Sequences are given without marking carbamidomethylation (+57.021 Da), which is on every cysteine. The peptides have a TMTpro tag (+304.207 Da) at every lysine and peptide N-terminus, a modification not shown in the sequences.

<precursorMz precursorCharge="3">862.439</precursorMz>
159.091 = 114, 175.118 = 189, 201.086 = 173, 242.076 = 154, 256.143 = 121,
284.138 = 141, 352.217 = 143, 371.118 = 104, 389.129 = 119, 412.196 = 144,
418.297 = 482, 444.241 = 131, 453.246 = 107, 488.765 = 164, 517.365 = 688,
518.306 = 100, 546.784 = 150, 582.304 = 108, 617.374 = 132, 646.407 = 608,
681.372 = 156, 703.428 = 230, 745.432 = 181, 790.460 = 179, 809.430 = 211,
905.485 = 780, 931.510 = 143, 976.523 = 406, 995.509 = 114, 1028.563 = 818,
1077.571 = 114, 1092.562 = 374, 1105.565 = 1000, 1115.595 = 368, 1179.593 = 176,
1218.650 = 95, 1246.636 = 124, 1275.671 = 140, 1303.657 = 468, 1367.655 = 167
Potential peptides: {"IVEGSDAEIGMSPWQVM(+15.99)LFR": "99%"}
PTMs: oxidation on M17
Matched intensity: 92%
Backbone bonds with an ion: 17 of 19
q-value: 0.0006
Protein: Prothrombin (F2, P00734)
Organism: Homo sapiens
Residues whose order the peaks leave open: M17-F19
Explained peaks:
y1: 175.12
y4: 582.30
y5: 681.37
y6: 809.43
y7: 995.51
y8: 1092.56
y8 2+: 546.78
y9: 1179.59
y11: 1367.66
b1: 418.30
b2: 517.37
b3: 646.41
b4: 703.43
b5: 790.46
b6: 905.49
b7: 976.52
b8: 1105.57
b9: 1218.65
b10: 1275.67
y4-CH4SO: 518.31
y5-CH4SO: 617.37
y6-CH4SO: 745.43
y7-CH4SO: 931.51
y8-CH4SO: 1028.56
y9-CH4SO: 1115.60
y10-CH4SO: 1246.64
y11-CH4SO: 1303.66
a8: 1077.57
internal AE: 201.09
internal PW-CO: 256.14
internal PW: 284.14
internal EGSD: 389.13
internal PWQ: 412.20
imm. W: 159.09

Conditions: The biological material was derived from Homo sapiens. Digestion was done with trypsin. The measurements used Orbitrap Exploris 480 as the mass spectrometer and HCD for fragmentation.